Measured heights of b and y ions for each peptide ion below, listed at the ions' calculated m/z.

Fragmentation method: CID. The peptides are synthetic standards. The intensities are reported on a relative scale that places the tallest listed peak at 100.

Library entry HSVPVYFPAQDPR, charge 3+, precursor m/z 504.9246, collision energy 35
175.119|1% (y1)
194.103|1% (y3^2)
211.113|1% (b4^2)
225.098|1% (b2)
258.132|1% (y4^2)
260.648|1% (b5^2)
272.172|30% (y2)
293.651|1% (y5^2)
324.167|1% (b3)
342.177|51% (y6^2)
342.179|51% (b6^2)
387.199|2% (y3)
415.711|65% (y7^2)
415.713|65% (b7^2)
421.219|1% (b4)
464.240|6% (b8^2)
497.243|1% (y8^2)
515.257|4% (y4)
520.288|8% (b5)
563.788|3% (b10^2)
586.294|5% (y5)
595.304|1% (y10^2)
621.301|6% (b11^2)
644.838|1% (y11^2)
669.828|1% (b12^2)
683.347|100% (y6)
683.351|100% (b6)
688.354|1% (y12^2)
830.416|36% (y7)
830.420|36% (b7)
927.472|1% (b8)
993.479|1% (y8)
998.509|1% (b9)

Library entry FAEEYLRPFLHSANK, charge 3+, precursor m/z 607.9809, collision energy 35
210.116|1% (y4^2)
219.113|6% (b2)
261.156|1% (y2)
278.646|1% (y5^2)
332.193|1% (y3)
335.188|1% (y6^2)
348.155|2% (b3)
419.225|2% (y4)
455.227|4% (b7^2)
457.248|4% (y8^2)
477.198|3% (b4)
503.753|1% (b8^2)
535.299|10% (y9^2)
556.284|3% (y5)
577.287|1% (b9^2)
591.841|15% (y10^2)
633.830|2% (b10^2)
640.261|2% (b5)
669.368|1% (y6)
673.372|12% (y11^2)
702.359|3% (b11^2)
737.894|30% (y12^2)
745.875|1% (b12^2)
753.345|1% (b6)
781.394|1% (b13^2)
802.415|100% (y13^2)
816.436|1% (y7)
837.934|30% (y14^2)
838.415|30% (b14^2)
909.446|2% (b7)
913.489|7% (y8)
1006.499|1% (b8)
1069.590|1% (y9)
1153.568|1% (b9)
1182.674|1% (y10)
1266.652|1% (b10)
1345.738|1% (y11)
1403.711|1% (b11)

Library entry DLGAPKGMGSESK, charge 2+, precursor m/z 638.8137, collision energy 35
229.118|11% (b2)
234.145|15% (y2)
286.140|30% (b3)
320.177|1% (b7^2)
348.155|1% (y7^2)
357.177|12% (b4)
363.187|1% (y3)
412.203|2% (y8^2)
414.208|1% (b9^2)
450.219|2% (y4)
454.230|1% (b5)
460.729|30% (y9^2)
496.247|9% (y10^2)
507.241|7% (y5)
522.245|3% (b11^2)
524.758|45% (y11^2)
565.761|2% (b12^2)
581.300|89% (y12^2)
638.281|1% (y6)
639.346|1% (b7)
695.303|24% (y7)
770.387|3% (b8)
823.398|4% (y8)
827.408|1% (b9)
914.440|1% (b10)
920.451|100% (y9)
991.488|4% (y10)
1043.483|19% (b11)
1048.509|12% (y11)
1130.515|4% (b12)